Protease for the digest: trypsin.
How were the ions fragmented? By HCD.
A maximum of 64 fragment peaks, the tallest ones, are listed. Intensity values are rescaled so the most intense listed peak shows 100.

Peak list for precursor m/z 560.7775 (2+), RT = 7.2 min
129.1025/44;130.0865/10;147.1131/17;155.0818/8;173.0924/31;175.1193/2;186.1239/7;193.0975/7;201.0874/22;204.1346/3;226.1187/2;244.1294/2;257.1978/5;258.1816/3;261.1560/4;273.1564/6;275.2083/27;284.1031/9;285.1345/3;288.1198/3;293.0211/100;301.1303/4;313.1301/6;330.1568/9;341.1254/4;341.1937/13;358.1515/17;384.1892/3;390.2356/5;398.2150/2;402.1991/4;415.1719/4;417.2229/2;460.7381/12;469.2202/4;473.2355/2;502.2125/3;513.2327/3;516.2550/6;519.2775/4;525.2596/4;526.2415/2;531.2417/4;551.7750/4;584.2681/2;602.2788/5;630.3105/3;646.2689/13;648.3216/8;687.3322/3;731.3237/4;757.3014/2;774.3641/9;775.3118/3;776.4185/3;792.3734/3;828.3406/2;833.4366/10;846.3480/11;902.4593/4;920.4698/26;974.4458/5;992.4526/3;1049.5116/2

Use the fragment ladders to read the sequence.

The precursor is at m/z 560.7775, its charge is 2+, and its neutral mass is 1119.540 Da.

In the y series, reading runs from the C-terminus and begins at water plus a proton (19.018):
y1 147.1131: +128.0953 = K
y2 275.2083: +128.0952 = K
y3 390.2356: +115.0273 = D
y4 519.2775: +129.0419 = E
y5 648.3216: +129.0441 = E
y6 776.4185: +128.0969 = K
y7 833.4366: +57.0181 = G
y8 920.4698: +87.0332 = S
y9 1049.5116: +129.0418 = E
Intact peptide (MH+) less the final y ion: 71.04 = A

Starting from a proton (1.007), the b series reads from the N-terminus:
b2 201.0874: +200.0801 = a gap that fits A + E (order open)
b3 288.1198: +87.0324 = S
b5 473.2355: +185.1157 = a gap that fits G + K (order open)
b6 602.2788: +129.0433 = E
b7 731.3237: +129.0449 = E
b8 846.3480: +115.0243 = D
b9 974.4458: +128.0978 = K
Remainder from the last b ion to MH+ minus water: 128.09 = K

Peptide match AESGKEEDKK; calc. mass 1119.541 Da.

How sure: 99%
Labelled peaks:
y1-H2O: 129.1025
y1-NH3: 130.0865
y1: 147.1131
a2: 173.0924
internal GK: 186.1239
b2: 201.0874
internal DK: 244.1294
y2-H2O: 257.1978
y2-NH3: 258.1816
internal SGK: 273.1564
y2: 275.2083
b3: 288.1198
y3: 390.2356
internal ESGK: 402.1991
y7++: 417.2229
y8++: 460.7381
b5: 473.2355
internal KEED: 502.2125
y9-H2O++: 516.2550
y4: 519.2775
y9++: 525.2596
p-H2O++: 551.7750
b6-H2O: 584.2681
b6: 602.2788
y5-H2O: 630.3105
y5: 648.3216
b7: 731.3237
y6: 776.4185
b8-H2O: 828.3406
y7: 833.4366
b8: 846.3480
y8-H2O: 902.4593
y8: 920.4698
b9: 974.4458
y9: 1049.5116